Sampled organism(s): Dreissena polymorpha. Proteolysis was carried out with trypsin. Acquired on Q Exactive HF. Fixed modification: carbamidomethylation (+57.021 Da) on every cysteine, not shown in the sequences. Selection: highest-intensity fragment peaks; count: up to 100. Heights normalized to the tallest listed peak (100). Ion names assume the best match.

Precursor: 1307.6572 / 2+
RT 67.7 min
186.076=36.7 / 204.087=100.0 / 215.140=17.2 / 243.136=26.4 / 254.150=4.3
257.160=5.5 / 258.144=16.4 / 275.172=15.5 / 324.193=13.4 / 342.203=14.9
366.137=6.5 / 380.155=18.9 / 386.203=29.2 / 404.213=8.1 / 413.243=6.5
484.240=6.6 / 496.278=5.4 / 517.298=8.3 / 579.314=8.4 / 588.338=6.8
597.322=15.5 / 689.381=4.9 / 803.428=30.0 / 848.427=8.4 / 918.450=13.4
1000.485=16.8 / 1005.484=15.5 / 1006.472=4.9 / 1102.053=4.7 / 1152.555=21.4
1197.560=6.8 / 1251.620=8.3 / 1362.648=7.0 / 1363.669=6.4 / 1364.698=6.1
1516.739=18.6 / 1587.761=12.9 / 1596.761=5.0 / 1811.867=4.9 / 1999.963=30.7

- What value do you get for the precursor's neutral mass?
  The calculation (m/z − 1.00728) × 2 returns 2613.300 Da.

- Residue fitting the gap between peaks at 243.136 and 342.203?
  Observed difference: 99.067. Matching residue: valine (V). Residue mass: 99.068.

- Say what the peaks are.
  y2 +QK (275.172); y3 +E (404.213); y4 +I (517.298); y5 +A (588.338); y6 +T (689.381); y7 +N (803.428); y8 +N[Deamidated] (918.450); y9 +S (1005.484); y10 +F (1152.555); y11 +V (1251.620); y13 +HQ (1516.739); y14 +A (1587.761); y18 (1999.963); y18^2 (1000.485); b2 +EI (243.136); b3 +V (342.203); b4 +A (413.243); b13 (1363.669); b17 (1811.867); y2-18 (257.160); y2-17 (258.144); y3-18 (386.203); y12-17 (1362.648); b3-18 (324.193); b5-18 (496.278); b6-18 (597.322); a2 (215.140); internal PDTVA (484.240)

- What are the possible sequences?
    EIVATTPDTVAHQVFSN[Deamidated]NTAIEQK | 98%

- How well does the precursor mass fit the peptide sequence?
  Theoretical m/z 1307.6534; mass error +2.9 ppm.

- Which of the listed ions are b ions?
  b2, b3, b4, b13 and b17.

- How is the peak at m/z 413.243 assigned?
  That's b4 at m/z 413.243, in other words the first 4 residues (EIVA), charge 1+.